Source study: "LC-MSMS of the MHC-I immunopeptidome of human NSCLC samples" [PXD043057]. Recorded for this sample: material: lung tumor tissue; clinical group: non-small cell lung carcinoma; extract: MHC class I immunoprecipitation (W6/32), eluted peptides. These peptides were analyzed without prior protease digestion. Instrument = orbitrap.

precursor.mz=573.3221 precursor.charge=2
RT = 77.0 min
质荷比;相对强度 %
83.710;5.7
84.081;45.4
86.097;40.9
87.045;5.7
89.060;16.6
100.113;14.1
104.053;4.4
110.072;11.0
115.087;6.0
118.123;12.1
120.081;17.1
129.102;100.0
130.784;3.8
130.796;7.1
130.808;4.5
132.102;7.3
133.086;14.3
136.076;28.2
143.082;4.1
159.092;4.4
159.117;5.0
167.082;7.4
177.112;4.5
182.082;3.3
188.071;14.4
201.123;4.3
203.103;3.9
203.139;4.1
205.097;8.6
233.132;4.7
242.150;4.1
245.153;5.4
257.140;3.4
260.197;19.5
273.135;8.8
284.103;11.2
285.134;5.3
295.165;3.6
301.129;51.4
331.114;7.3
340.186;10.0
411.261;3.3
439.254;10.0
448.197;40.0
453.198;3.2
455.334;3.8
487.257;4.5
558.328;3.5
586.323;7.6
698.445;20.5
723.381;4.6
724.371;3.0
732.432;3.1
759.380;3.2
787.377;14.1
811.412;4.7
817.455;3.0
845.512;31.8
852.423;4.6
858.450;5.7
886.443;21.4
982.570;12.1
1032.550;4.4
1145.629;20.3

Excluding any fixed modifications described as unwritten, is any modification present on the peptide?
Nope.

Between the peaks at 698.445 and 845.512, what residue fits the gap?
The step is 147.067; phenylalanine (F) has residue mass 147.068 and matches it.

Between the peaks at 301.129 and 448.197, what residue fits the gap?
Peak-to-peak difference 147.068; matches phenylalanine (F), residue mass 147.068.

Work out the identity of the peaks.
{"y(1) +I": 132.102, "y(2) +K": 260.197, "y(6)": 698.445, "y(7) +F": 845.512, "y(8) +H": 982.570, "b(2) +YH": 301.129, "b(3) +F": 448.197, "b(6) +PEL": 787.377, "b(7) +V": 886.443, "a(2)": 273.135, "a(6)": 759.380, "a(7)": 858.450, "parent": 1145.629, "internal HF-CO": 257.140, "internal HF": 285.134, "internal PEL": 340.186, "internal PELV": 439.254, "internal FPEL": 487.257, "imm K-NH3": 84.081, "imm L/I": 86.097, "imm H": 110.072, "imm F": 120.081, "imm Y": 136.076}

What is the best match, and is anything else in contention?
  YHFPELVKI | 0.99